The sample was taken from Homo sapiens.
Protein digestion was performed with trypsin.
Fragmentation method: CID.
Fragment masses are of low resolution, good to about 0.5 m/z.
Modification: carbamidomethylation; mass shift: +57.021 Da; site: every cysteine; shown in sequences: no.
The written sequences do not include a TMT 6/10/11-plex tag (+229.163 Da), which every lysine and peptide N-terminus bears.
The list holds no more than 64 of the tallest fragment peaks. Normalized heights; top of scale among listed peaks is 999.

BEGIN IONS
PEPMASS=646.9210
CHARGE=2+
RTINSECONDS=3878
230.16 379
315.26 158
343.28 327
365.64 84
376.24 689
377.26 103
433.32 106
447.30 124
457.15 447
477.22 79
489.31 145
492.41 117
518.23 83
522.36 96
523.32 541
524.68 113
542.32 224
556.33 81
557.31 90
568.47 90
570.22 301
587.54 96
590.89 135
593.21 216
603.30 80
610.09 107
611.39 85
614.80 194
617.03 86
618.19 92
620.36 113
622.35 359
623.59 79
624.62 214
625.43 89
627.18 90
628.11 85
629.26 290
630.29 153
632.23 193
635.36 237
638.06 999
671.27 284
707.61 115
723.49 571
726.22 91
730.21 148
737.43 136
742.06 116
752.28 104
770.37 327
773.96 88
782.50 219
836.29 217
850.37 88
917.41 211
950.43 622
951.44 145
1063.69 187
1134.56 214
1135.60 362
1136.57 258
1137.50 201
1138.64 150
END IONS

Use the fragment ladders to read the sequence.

The precursor's neutral mass is 1291.827 Da, given m/z 646.9210 and charge 2+.

Starting from water plus a proton (19.018), the y series reads from the C-terminus:
y1 376.24: +357.22 = K(+229.16)
y2 523.32: +147.08 = F
y3 622.35: +99.03 = V
y4 723.49: +101.14 = T
y5 836.29: +112.80 = L/I
y6 950.43: +114.14 = N
From the final y ion to the full peptide (MH+): 342.40 = L/I with the terminal +229.16

Reading from the N-terminal end, the b series starts at a proton (1.007):
b1 343.28: +342.27 = L/I with the terminal +229.16
b2 457.15: +113.87 = N
b3 570.22: +113.07 = L/I
b4 671.27: +101.05 = T
b5 770.37: +99.10 = V
b6 917.41: +147.04 = F
From the last b ion up to MH+ less water: 357.41 = K(+229.16)

matched_peptide = INLTVFK; calculated_mass = 1291.827 Da. The steps do not tell L from I, so the letters chosen there are not shown by the ladders.

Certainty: 0.99
Marked peaks:
mz,ion
315.26,a1
343.28,b1
376.24,y1
377.26,y1 isotope
457.15,b2
523.32,y2
542.32,a3
570.22,b3
622.35,y3
638.06,precursor-H2O++
671.27,b4
723.49,y4
752.28,b5-H2O
770.37,b5
836.29,y5
917.41,b6
950.43,y6
951.44,y6 isotope